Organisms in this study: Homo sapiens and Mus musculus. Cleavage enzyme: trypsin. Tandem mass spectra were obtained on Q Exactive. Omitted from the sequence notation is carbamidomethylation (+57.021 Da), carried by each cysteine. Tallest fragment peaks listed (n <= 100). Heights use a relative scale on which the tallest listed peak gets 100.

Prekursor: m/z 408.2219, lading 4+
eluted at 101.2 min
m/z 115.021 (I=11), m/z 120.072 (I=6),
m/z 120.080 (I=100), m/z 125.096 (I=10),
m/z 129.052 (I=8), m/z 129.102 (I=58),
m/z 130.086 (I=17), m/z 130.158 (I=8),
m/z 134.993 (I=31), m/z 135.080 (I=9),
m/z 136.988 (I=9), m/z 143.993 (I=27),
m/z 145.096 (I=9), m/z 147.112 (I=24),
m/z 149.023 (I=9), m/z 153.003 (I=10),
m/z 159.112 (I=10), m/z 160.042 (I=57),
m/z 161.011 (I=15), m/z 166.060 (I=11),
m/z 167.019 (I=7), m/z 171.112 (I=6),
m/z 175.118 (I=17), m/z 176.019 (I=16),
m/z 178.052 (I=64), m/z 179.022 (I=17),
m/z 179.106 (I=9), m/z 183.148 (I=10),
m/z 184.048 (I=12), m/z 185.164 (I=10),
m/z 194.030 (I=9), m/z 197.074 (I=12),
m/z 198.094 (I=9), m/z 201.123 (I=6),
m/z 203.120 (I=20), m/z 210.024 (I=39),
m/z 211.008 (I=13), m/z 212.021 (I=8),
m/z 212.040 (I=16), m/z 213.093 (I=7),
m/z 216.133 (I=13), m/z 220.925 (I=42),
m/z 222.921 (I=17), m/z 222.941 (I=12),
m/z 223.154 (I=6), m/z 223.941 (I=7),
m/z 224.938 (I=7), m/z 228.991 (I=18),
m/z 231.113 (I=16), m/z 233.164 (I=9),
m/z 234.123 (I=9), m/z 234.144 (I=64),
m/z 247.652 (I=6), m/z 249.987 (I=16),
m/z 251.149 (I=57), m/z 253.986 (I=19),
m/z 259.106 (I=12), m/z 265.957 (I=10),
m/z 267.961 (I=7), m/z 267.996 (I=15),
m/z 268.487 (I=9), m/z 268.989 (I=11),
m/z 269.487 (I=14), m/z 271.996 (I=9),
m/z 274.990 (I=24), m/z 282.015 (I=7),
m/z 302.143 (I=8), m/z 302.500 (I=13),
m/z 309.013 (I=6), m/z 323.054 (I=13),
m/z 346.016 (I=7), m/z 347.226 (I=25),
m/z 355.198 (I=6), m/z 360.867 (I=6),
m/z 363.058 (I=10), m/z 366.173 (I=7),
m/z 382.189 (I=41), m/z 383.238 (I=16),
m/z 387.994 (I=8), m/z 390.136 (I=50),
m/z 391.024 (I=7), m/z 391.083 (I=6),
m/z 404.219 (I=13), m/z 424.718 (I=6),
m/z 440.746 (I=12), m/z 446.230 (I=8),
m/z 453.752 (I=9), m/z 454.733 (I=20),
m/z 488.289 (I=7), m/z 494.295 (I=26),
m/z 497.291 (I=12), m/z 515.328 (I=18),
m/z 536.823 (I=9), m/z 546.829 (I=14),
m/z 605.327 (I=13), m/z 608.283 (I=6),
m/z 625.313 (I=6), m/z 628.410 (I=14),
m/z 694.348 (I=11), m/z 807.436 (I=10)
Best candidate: IHMPEKTAVEFLSK
ID confidence: 0.99
Formula: C74H120N18O21S
Matched intensity: 30%
Observed mass: 1628.858 Da
Order not shown by the fragments: I1-H2, P4-E5, K6-A8, V9-E10
Peak annotations: 120.080: immonium F | 129.102: y1-H2O | 130.086: y1-NH3 | 147.112: y1 | 216.133: y2-H2O | 223.154: a2 | 234.144: y2 | 247.652: y4++ | 251.149: b2 | 347.226: y3 | 355.198: int. PEK | 382.189: b3 | 454.733: b8++ | 494.295: y4 | 605.327: y5-H2O | 608.283: b5